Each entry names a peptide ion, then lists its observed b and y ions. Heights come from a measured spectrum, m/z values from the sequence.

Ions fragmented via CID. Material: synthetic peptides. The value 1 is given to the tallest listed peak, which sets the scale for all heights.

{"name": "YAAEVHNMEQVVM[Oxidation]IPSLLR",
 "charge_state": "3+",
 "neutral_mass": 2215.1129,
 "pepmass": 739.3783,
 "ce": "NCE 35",
 "productMz": [235.1077, 244.6632, 288.2030, 293.1896, 306.1448, 336.1610, 401.2871, 423.2493, 435.1874, 472.7835, 488.3191, 522.3177, 523.2240, 534.2559, 585.3719, 586.3470, 587.2533, 636.7875, 671.3148, 686.3217, 698.4559, 716.3885, 759.8394, 773.4100, 785.3577, 816.3815, 845.4913, 864.9078, 891.4737, 908.4238, 916.3982, 944.5598, 964.9659, 991.5135, 1021.5079, 1027.0321, 1043.6282, 1045.4408, 1171.6868, 1173.4994, 1272.5677, 1300.7294, 1371.6361, 1518.6715, 1631.7556],
 "y": [0.02, 0.02, 0.03, 0.02, 0.01, 0.01, 0.02, 0.05, 0.02, 0.15, 0.04, 0.05, 0.01, 0.02, 1.00, 0.32, 0.26, 0.76, 0.04, 0.31, 0.38, 0.02, 0.82, 0.02, 0.01, 0.80, 0.66, 0.01, 0.08, 0.03, 0.03, 0.29, 0.03, 0.12, 0.04, 0.01, 0.05, 0.04, 0.01, 0.07, 0.08, 0.01, 0.03, 0.01, 0.01],
 "ion": ["b2", "y4²⁺", "y2", "y5²⁺", "b3", "b6²⁺", "y3", "y7²⁺", "b4", "y8²⁺", "y4", "y9²⁺", "b9²⁺", "b5", "y5", "y10²⁺", "b10²⁺", "b11²⁺", "b6", "b12²⁺", "y6", "y12²⁺", "b13²⁺", "y13²⁺", "b7", "b14²⁺", "y7", "b15²⁺", "y15²⁺", "b16²⁺", "b8", "y8", "b17²⁺", "y17²⁺", "b18²⁺", "y18²⁺", "y9", "b9", "y10", "b10", "b11", "y11", "b12", "b13", "b14"]}

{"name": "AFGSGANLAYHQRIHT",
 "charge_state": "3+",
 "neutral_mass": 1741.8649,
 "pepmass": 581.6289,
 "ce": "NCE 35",
 "productMz": [185.6079, 219.1128, 257.1244, 263.6584, 276.1343, 327.6877, 363.1663, 370.2085, 396.2172, 420.1878, 477.7488, 491.2249, 513.2674, 526.3096, 545.2593, 569.8094, 605.2678, 609.2885, 626.8309, 654.3682, 662.3495, 687.3391, 690.8602, 718.3519, 734.3762, 743.8811, 762.8870, 789.3890, 791.4271, 812.4106, 836.4211, 952.4523, 954.4904, 1025.5276, 1138.6116, 1252.6545],
 "y": [0.01, 0.05, 0.01, 0.01, 0.01, 0.01, 0.01, 0.01, 0.01, 0.01, 0.01, 0.01, 0.01, 0.01, 0.01, 0.12, 0.01, 0.01, 0.02, 0.01, 0.03, 0.01, 0.12, 0.01, 0.08, 0.01, 1.00, 0.01, 0.01, 0.01, 0.02, 0.01, 0.01, 0.01, 0.01, 0.01],
 "ion": ["y3²⁺", "b2", "y2", "y4²⁺", "b3", "y5²⁺", "b4", "y3", "y6²⁺", "b5", "y7²⁺", "b6", "y8²⁺", "y4", "b11²⁺", "y9²⁺", "b7", "b12²⁺", "y10²⁺", "y5", "y11²⁺", "b13²⁺", "y12²⁺", "b8", "y13²⁺", "b14²⁺", "y14²⁺", "b9", "y6", "b15²⁺", "y15²⁺", "b10", "y7", "y8", "y9", "y10"]}

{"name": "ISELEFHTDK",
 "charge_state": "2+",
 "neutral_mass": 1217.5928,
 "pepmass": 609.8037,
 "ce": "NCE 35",
 "productMz": [201.1234, 262.1397, 324.1610, 330.1660, 363.1874, 388.6823, 443.2500, 445.2243, 479.2375, 500.2463, 509.7456, 536.7509, 553.2617, 572.2926, 647.3148, 719.3610, 776.3574, 856.4199, 889.4414, 957.4677, 1018.4840, 1072.4945, 1105.5160],
 "y": [0.06, 0.05, 0.01, 0.14, 0.18, 0.01, 0.06, 0.06, 0.01, 0.20, 0.31, 0.02, 1.00, 0.06, 0.51, 0.04, 0.63, 0.18, 0.52, 0.08, 0.42, 0.13, 0.29],
 "ion": ["b2", "y2", "y5²⁺", "b3", "y3", "y6²⁺", "b4", "y7²⁺", "b8²⁺", "y4", "y8²⁺", "b9²⁺", "y9²⁺", "b5", "y5", "b6", "y6", "b7", "y7", "b8", "y8", "b9", "y9"]}

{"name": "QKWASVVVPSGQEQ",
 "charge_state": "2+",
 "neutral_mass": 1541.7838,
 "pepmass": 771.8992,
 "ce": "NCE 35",
 "productMz": [257.1608, 276.1190, 400.2267, 404.1776, 443.2401, 461.1991, 498.2873, 514.2772, 548.2311, 570.3140, 601.3093, 634.3433, 645.2839, 698.8646, 700.3777, 707.8699, 744.3522, 799.4461, 843.4207, 898.5145, 942.4891, 995.5673, 1029.5211, 1082.5994, 1100.5582, 1139.6207, 1267.6793, 1286.6376, 1396.7219],
 "y": [0.01, 0.01, 0.01, 0.01, 0.01, 0.01, 0.01, 0.01, 0.01, 0.01, 0.01, 0.01, 1.00, 0.03, 0.04, 0.01, 0.25, 0.09, 0.07, 0.47, 0.02, 0.01, 0.03, 0.01, 0.01, 0.01, 0.01, 0.02, 0.01],
 "ion": ["b2", "y2", "b7²⁺", "y3", "b3", "y4", "b9²⁺", "b4", "y5", "b11²⁺", "b5", "b12²⁺", "y6", "b13²⁺", "b6", "y13²⁺", "y7", "b7", "y8", "b8", "y9", "b9", "y10", "b10", "y11", "b11", "b12", "y12", "b13"]}

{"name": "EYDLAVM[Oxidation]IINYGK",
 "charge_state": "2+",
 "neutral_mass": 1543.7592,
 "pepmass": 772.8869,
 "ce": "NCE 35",
 "productMz": [293.1132, 354.2080, 367.1976, 408.1401, 477.2599, 481.2405, 521.2242, 569.3204, 592.2613, 594.3246, 691.3297, 707.4086, 708.3656, 838.3651, 854.4440, 951.4492, 953.5125, 1024.5496, 1064.5332, 1137.6337, 1178.5762, 1252.6606, 1341.6395, 1398.6610],
 "y": [0.02, 0.03, 0.27, 0.08, 0.03, 0.91, 0.08, 0.04, 0.32, 0.38, 0.38, 0.41, 0.29, 0.12, 0.99, 0.22, 1.00, 0.87, 0.61, 0.16, 0.18, 0.16, 0.23, 0.07],
 "ion": ["b2", "y6²⁺", "y3", "b3", "y8²⁺", "y4", "b4", "y10²⁺", "b5", "y5", "b6", "y6", "y12²⁺", "b7", "y7", "b8", "y8", "y9", "b9", "y10", "b10", "y11", "b11", "b12"]}

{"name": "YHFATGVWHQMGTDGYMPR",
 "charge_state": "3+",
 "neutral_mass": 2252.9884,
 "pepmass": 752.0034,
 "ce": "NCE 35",
 "productMz": [224.6026, 260.1212, 272.1717, 283.6414, 301.1295, 310.6450, 312.1521, 339.1557, 369.6656, 403.2122, 420.1895, 448.1979, 481.7296, 514.2204, 519.2350, 550.2590, 566.2755, 578.2497, 614.2883, 620.2827, 623.2970, 646.7792, 677.3042, 679.8086, 708.3193, 738.3239, 739.8188, 758.8431, 776.3726, 789.3530, 817.8638, 839.3716, 896.3931, 962.4519, 1027.4336, 1040.4457, 1045.9698, 1099.5109, 1155.4922, 1227.5695, 1292.5510, 1358.6099, 1415.6313, 1478.6304, 1516.6791, 1577.6987, 1634.7202, 1735.7679],
 "y": [0.01, 0.01, 0.07, 0.01, 1.00, 0.01, 0.01, 0.01, 0.01, 0.09, 0.01, 0.49, 0.01, 0.02, 0.12, 0.17, 0.04, 0.04, 0.24, 0.10, 0.52, 0.30, 0.06, 0.20, 0.14, 0.12, 0.18, 0.02, 0.13, 0.07, 0.31, 0.09, 0.58, 0.13, 0.43, 0.02, 0.02, 0.08, 0.23, 0.01, 0.08, 0.01, 0.01, 0.04, 0.01, 0.01, 0.01, 0.01],
 "ion": ["b3²⁺", "b4²⁺", "y2", "y4²⁺", "b2", "b5²⁺", "y5²⁺", "b6²⁺", "y6²⁺", "y3", "y7²⁺", "b3", "b8²⁺", "y9²⁺", "b4", "b9²⁺", "y4", "y10²⁺", "b10²⁺", "b5", "y5", "y11²⁺", "b6", "b11²⁺", "b12²⁺", "y6", "y12²⁺", "b13²⁺", "b7", "y13²⁺", "y14²⁺", "y7", "y8", "b8", "y9", "b18²⁺", "y18²⁺", "b9", "y10", "b10", "y11", "b11", "b12", "y12", "b13", "y13", "y14", "y15"]}